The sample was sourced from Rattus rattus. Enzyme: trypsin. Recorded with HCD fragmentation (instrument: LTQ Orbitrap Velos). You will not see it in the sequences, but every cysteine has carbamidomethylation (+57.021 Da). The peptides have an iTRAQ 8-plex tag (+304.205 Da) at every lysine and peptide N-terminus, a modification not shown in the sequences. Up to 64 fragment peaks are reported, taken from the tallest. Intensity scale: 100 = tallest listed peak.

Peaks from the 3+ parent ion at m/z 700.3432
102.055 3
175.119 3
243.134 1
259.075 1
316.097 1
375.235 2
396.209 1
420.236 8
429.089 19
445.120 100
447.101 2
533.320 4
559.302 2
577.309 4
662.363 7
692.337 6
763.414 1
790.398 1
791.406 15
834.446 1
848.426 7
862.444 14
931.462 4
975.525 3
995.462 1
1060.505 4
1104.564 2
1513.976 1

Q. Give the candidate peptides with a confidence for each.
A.
#1 DLEEALEM[Oxidation]GVDW[Oxidation]SLR: fairly confident

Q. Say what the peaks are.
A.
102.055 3 immonium E
175.119 3 y1+
243.134 1 ?
259.075 1 ?
316.097 1 ?
375.235 2 y3+
396.209 1 y6++
420.236 8 b1+
429.089 19 ?
445.120 100 ?
447.101 2 ?
533.320 4 b2+
559.302 2 y4-H2O+
577.309 4 y4+
662.363 7 b3+
692.337 6 y5+
763.414 1 a4+
790.398 1 ?
791.406 15 b4+
834.446 1 a5+
848.426 7 y7+
862.444 14 b5+
931.462 4 y8-CH4SO+
975.525 3 b6+
995.462 1 y8+
1060.505 4 y9-CH4SO+
1104.564 2 b7+
1513.976 1 ?

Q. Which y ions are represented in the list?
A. y1, y3, y4, y5, y6, y7 and y8.